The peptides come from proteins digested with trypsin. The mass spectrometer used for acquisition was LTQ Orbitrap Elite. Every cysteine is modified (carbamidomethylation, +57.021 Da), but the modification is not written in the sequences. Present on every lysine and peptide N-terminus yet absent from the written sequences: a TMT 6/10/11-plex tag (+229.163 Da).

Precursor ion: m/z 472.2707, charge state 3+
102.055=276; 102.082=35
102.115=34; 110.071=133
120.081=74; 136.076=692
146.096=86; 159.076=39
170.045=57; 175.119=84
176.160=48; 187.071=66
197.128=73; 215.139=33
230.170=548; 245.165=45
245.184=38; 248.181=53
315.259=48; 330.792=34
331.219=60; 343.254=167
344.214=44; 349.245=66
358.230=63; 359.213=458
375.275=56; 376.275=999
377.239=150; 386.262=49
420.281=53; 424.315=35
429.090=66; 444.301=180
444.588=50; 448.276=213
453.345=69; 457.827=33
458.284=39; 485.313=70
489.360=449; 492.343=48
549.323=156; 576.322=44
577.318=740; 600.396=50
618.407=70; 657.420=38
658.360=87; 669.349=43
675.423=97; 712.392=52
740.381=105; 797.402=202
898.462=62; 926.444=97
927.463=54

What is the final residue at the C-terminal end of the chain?
Lysine, i.e. K.

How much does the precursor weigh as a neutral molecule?
Applying (m/z − 1.00728) × 3 yields 1413.790 Da.

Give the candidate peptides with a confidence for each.
FAEYGEIK
Estimated confidence: very strong, 99%

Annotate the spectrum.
[(102.055, "Imm-E"), (120.081, "Imm-F"), (136.076, "Imm-Y"), (159.076, "internal-GE-CO"), (187.071, "internal-GE"), (230.170, "tag ion"), (245.184, "y_2++"), (349.245, "a_1"), (376.275, "y_1"), (377.239, "b_1"), (420.281, "a_2"), (448.276, "b_2"), (489.360, "y_2"), (549.323, "a_3"), (577.318, "b_3"), (600.396, "y_3-H2O"), (618.407, "y_3"), (657.420, "y_4-H2O"), (675.423, "y_4"), (740.381, "b_4"), (797.402, "b_5"), (926.444, "b_6")]

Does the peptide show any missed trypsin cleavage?
No missed sites.

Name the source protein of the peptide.
RNA-binding protein 8A (Rbm8a, Q27W01), residues 93 to 100.

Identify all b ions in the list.
b1, b2, b3, b4, b5 and b6.

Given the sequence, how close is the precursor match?
We calculate m/z 472.2709, so the error is -0.5 ppm.